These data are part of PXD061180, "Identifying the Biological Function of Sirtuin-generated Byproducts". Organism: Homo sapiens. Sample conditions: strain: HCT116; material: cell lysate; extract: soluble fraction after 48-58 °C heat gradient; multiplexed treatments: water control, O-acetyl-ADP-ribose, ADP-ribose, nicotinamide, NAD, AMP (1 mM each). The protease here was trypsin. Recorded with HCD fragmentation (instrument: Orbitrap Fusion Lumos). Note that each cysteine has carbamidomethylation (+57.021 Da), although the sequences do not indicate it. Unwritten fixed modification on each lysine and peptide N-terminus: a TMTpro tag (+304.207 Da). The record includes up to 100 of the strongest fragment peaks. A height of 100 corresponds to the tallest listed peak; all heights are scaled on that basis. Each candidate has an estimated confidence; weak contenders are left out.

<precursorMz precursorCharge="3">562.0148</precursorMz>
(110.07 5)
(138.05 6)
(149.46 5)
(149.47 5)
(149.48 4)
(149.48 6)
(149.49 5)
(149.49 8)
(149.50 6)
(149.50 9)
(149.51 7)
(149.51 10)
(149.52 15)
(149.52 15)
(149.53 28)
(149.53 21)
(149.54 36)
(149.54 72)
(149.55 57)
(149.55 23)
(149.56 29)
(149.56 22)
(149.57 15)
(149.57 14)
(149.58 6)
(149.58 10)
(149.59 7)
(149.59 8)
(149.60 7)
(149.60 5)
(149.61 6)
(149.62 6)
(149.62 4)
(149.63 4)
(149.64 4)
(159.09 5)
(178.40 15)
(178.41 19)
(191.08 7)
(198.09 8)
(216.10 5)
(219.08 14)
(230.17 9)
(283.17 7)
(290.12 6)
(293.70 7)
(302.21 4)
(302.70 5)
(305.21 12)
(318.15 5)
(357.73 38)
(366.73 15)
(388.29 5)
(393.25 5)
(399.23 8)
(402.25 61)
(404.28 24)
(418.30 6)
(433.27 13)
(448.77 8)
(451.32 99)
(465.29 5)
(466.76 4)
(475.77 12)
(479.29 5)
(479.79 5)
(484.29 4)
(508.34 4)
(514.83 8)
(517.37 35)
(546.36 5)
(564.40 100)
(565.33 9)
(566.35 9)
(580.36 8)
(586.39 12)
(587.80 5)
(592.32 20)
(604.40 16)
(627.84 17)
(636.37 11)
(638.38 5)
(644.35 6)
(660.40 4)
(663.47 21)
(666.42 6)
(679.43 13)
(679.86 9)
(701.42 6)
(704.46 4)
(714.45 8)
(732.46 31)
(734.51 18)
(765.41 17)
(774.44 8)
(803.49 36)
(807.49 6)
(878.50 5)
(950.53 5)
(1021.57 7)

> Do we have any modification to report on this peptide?
Yes, this peptide has oxidation on M6.

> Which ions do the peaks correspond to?
ion	m/z
y1 +K	451.32
y2 +I	564.40
y3 +V	663.47
y4 +A	734.51
b1 +V	404.28
b2 +L	517.37
b3 +S	604.40
b4 +Q	732.46
b5 +A	803.49
b6 +M[Oxidation]	950.53
b7 +A	1021.57
b3-H2O	586.39
b4-H2O	714.45
a4	704.46
int(AM[Oxidation]A)	290.12
int(M[Oxidation]AV)	318.15
intact tag	305.21

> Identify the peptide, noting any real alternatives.
VLSQAM[Oxidation]AVIK
Certainty: confident
Also possible: none in contention

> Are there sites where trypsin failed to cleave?
No missed sites.